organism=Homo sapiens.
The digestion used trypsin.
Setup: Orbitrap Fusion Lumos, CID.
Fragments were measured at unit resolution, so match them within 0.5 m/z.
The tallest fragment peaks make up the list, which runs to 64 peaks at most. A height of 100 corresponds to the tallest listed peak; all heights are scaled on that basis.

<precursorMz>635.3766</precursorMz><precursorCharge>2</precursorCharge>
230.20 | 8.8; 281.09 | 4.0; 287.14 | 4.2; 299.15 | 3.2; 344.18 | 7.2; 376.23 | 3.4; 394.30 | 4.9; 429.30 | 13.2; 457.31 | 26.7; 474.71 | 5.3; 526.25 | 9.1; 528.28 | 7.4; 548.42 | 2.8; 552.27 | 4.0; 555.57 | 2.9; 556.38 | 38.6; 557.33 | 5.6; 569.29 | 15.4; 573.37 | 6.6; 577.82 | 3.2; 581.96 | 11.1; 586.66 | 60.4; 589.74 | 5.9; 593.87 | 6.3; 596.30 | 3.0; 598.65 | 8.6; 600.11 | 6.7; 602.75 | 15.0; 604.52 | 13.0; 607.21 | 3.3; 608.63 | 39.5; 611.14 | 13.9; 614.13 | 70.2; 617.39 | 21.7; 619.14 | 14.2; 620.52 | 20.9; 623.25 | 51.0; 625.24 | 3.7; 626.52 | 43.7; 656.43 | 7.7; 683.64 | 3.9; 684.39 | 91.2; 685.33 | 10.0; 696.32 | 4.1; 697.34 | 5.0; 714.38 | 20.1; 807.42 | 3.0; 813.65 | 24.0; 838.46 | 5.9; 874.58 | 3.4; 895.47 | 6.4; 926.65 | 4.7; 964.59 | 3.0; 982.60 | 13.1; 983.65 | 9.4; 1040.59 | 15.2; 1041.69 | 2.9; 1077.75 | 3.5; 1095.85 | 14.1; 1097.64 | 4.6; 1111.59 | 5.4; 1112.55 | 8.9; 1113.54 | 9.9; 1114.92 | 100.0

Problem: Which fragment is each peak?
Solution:
ion	m/z
y6	586.66
y7 +Q	714.38
y8 +V	813.65
y9 +L	926.65
b1 +(tmt)-G	287.14
b2 +G	344.18
b3 +L	457.31
b4 +V	556.38
b5 +Q	684.39
b7 +PG	838.46
b8 +G	895.47
b9 +S	982.60
b10 +L	1095.85
y6-17	569.29
y7-18	696.32
y7-17	697.34
b9-18	964.59
b10-18	1077.75
a3	429.30
a4	528.28
a5	656.43
precursor-18(2+)	626.52
b4 13C	557.33
b5 13C	685.33

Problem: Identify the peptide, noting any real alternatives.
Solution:
1. (tmt)-GGLVQPGGSLR - firm, 99%

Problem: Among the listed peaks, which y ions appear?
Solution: y6, y7, y8 and y9.

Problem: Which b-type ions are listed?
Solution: b1, b2, b3, b4, b5, b7, b8, b9 and b10.

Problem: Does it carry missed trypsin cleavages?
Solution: There are none.

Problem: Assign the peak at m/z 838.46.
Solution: The signal at m/z 838.46 corresponds to b7, namely the first 7 residues (GGLVQPG), charge 1+.